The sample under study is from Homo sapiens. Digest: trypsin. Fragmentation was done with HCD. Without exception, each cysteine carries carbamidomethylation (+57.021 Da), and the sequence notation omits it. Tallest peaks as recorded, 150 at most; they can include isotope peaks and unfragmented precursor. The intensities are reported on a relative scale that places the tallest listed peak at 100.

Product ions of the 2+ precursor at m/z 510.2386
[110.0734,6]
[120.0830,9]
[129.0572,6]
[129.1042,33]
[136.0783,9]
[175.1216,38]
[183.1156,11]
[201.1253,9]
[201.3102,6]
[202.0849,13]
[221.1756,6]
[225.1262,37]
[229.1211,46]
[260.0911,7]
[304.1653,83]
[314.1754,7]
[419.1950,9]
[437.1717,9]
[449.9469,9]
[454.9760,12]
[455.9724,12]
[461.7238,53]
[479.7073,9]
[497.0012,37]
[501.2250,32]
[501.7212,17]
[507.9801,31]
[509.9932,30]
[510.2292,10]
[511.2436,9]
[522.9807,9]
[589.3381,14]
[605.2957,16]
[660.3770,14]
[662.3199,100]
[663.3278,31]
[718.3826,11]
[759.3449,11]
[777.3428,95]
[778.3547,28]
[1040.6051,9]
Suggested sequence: (ac)-SLDGSVDER (very strong)
Share of listed intensity explained: 51%
Bond coverage: 6 of 8
Species: Homo sapiens
Order taken from the database: S1-L2, S5-V6
Fragment annotation: 175.1216 is y1; 304.1653 is y2; 419.1950 is y3; 605.2957 is y5; 662.3199 is y6; 777.3428 is y7; 759.3449 is y7-H2O; 225.1262 is b2-H2O; 201.1253 is internal LD-CO; 229.1211 is internal LD; 260.0911 is internal DGS; 663.3278 is y6 13C